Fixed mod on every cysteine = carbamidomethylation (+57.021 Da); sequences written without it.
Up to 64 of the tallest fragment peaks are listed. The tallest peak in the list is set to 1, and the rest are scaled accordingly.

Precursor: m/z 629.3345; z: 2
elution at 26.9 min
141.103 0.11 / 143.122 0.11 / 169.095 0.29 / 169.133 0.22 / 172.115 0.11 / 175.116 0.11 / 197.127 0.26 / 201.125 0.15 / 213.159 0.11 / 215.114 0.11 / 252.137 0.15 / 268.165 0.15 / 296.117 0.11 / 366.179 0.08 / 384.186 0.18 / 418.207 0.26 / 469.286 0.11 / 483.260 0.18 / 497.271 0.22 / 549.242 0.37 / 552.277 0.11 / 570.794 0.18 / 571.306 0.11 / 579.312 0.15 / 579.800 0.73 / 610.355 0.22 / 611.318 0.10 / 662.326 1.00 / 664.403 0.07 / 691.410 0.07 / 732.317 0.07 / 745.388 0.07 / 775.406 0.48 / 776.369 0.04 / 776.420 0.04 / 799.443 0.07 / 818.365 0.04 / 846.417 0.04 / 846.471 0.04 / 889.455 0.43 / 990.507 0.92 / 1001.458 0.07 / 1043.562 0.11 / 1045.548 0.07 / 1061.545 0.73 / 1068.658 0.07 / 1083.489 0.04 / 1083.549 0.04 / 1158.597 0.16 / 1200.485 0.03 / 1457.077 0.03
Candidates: {"VPATNILMGEGR": 0.99}
Modified residues: none | Monoisotopic mass: 1256.6547 Da | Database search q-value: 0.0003 | Organism: Cicer arietinum | Neutral mass: 1256.654 Da | Order not shown by the fragments: G9-G11
Labelled peaks:
141.103 PA-CO internal
169.095 PA internal
169.133 a2
175.116 y1
197.127 b2
215.114 y2-NH3
268.165 b3
384.186 PATN internal
418.207 y4
483.260 b5
497.271 PATNI internal
549.242 y5
570.794 y11-H2O²⁺
579.312 b6-NH3
579.800 y11²⁺
610.355 PATNIL internal
662.326 y6
691.410 b7-H2O
775.406 y7
889.455 y8
990.507 y9
1061.545 y10
1083.549 b11
1158.597 y11

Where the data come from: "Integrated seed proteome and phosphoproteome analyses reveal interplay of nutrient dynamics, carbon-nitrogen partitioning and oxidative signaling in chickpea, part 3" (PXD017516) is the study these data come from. Sample source (organism): Cicer arietinum. The protease used was trypsin. Analysis was carried out on TripleTOF 6600.